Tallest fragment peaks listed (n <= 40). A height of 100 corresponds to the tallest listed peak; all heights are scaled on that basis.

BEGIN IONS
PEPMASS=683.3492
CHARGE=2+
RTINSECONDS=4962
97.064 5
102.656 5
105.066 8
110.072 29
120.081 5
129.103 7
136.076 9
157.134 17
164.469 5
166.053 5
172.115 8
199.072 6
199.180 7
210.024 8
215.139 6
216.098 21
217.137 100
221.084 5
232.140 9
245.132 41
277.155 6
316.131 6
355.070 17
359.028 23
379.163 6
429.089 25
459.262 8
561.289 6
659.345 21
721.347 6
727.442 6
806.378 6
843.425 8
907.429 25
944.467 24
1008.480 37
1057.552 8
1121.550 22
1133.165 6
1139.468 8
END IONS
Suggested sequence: MIITTM[Oxidation]QDAIGR
Conf.: likely
Alternatives: MILTTM[Oxidation]QDAIGR, unlikely
Mass alone cannot separate the I and L versions.
Precursor neutral mass: 1364.684 Da
Ions assigned for the first candidate: [(215.139, "internal-IT"), (217.137, "a2"), (232.140, "y2"), (245.132, "b2"), (459.262, "b4"), (561.289, "y10(2+)"), (659.345, "y6"), (806.378, "y7"), (907.429, "y8"), (1008.480, "y9"), (1121.550, "y10")]

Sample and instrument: Sample conditions: organism: Helicobacter pylori. Enzyme used for proteolysis: trypsin.